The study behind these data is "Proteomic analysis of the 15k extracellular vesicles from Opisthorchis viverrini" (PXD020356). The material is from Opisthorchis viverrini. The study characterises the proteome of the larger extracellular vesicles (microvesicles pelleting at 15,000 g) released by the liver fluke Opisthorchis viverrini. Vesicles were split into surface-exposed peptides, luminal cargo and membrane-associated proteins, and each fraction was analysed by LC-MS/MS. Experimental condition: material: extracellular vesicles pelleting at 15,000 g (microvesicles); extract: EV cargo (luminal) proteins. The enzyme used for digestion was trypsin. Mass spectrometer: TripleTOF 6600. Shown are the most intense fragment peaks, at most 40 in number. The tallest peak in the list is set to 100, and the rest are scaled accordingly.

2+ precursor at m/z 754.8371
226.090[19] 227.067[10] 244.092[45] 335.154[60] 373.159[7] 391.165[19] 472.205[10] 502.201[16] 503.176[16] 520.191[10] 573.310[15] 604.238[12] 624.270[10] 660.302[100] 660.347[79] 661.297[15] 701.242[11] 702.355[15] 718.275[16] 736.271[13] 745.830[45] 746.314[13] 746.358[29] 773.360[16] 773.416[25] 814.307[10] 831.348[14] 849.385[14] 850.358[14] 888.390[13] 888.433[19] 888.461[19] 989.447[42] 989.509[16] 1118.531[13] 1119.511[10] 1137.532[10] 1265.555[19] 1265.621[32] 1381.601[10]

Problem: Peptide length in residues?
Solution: 12 residues in total.

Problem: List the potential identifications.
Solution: QDFETDIPLDC(cam)R
Confidence: 99%
Alternatives: -

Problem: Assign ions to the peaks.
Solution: 227.067 [b(2)-NH3] | 244.092 [b(2)] | 335.154 [y(2)] | 373.159 [b(3)-H2O] | 391.165 [b(3)] | 502.201 [b(4)-H2O] | 503.176 [b(4)-NH3] | 604.238 [b(5)-NH3] | 660.302 [y(5)] | 718.275 [b(6)-H2O] | 736.271 [b(6)] | 745.830 [p-H2O^2] | 746.314 [p-NH3^2] | 773.416 [y(6)] | 831.348 [b(7)-H2O] | 849.385 [b(7)] | 888.433 [y(7)] | 1118.531 [y(9)]

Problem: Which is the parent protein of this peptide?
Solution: Secretory carrier-associated membrane protein (T265_10421, A0A075A1E6), residues 138 to 149 (not unique: other genes encoding it, 1).

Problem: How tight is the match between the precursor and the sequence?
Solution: Theoretical m/z = 754.8379, thus error = -1.1 ppm.

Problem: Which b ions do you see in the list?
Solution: b2, b3, b6 and b7.